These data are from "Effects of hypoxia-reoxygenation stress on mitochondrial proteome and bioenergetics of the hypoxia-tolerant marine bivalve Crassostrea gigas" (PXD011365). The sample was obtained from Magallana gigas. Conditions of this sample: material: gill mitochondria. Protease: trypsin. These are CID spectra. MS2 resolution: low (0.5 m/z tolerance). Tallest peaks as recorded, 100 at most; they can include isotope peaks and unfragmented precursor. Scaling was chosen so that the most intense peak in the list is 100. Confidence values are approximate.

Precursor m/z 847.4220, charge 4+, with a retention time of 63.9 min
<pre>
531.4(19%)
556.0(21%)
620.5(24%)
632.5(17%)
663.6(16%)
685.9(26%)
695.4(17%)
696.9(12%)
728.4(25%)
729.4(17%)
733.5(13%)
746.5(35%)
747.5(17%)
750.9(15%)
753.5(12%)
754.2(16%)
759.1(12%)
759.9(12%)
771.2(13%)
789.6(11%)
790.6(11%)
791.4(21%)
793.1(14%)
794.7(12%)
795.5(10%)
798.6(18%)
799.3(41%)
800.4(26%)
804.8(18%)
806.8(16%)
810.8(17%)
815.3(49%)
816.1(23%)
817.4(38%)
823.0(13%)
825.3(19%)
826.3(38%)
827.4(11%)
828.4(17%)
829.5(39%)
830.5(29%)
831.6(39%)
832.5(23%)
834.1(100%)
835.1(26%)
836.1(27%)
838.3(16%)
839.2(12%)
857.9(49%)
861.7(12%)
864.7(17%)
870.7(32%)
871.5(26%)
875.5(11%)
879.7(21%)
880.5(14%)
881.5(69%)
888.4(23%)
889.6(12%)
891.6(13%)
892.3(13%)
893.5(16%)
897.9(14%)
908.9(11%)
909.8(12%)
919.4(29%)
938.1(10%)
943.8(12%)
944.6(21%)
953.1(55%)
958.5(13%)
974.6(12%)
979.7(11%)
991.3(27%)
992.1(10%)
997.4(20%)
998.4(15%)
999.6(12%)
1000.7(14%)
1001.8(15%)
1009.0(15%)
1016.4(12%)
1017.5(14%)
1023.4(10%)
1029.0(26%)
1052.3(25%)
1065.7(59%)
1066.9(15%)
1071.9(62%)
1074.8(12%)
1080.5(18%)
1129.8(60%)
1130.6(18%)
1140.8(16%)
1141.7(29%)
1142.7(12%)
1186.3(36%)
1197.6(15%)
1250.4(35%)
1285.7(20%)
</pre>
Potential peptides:
- IRNELNEQIEMMQQENEKLQAANTDLQR [firm]
Elemental formula: C138H232N44O51S2
Monoisotopic mass: 3385.6355 Da
Error: +6.9 ppm
Explained intensity: 34%
Backbone bonds with an ion: 12 of 27
Explained peaks:
ion	m/z
y4	531.4
y5	632.5
y6	746.5
y7	817.4
y8	888.4
y17^2	1009.0
y18^2	1074.8
b8	997.4
b9^2	556.0
b17^2	1065.7
b19^2	1186.3
b20^2	1250.4
b20^3	834.1
b21^2	1285.7
b22^3	881.5
b27^3	1071.9
y14^2 or b13^2	815.3
y15^2 or b14^2	879.7
y10 or b18^2	1129.8
y6 isotope	747.5
y8 isotope	889.6
b8 isotope	998.4